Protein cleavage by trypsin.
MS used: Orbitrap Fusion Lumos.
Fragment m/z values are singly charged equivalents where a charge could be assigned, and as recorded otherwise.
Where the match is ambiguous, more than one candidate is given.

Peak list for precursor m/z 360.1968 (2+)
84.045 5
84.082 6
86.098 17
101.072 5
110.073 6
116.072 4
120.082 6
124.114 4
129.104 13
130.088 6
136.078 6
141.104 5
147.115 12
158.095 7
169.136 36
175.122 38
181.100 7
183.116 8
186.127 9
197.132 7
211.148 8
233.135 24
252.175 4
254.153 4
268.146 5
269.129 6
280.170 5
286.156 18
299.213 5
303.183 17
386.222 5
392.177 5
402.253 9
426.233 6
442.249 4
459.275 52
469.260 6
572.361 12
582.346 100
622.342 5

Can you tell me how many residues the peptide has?
7 residues.

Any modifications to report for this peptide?
Yes, it bears oxidation on M1.

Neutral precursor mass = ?
718.379 Da, i.e. (m/z − 1.00728) × 2.

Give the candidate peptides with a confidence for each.
M[Oxidation]LVGGAR
Probability correct: 0.90

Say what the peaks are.
86.098 [imm L/I], 158.095 [y1-NH3+], 175.122 [y1+], 233.135 [a2+], 286.156 [y3-NH3+], 303.183 [y3+], 442.249 [y5-NH3+], 459.275 [y5+], 572.361 [y6+]

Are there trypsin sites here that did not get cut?
Zero.

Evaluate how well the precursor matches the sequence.
The calculated value is m/z 360.1971, and the resulting error is -0.8 ppm.

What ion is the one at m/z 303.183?
The peak at m/z 303.183 is the ion y3+, which here means the last 3 residues (GAR), charge 1+.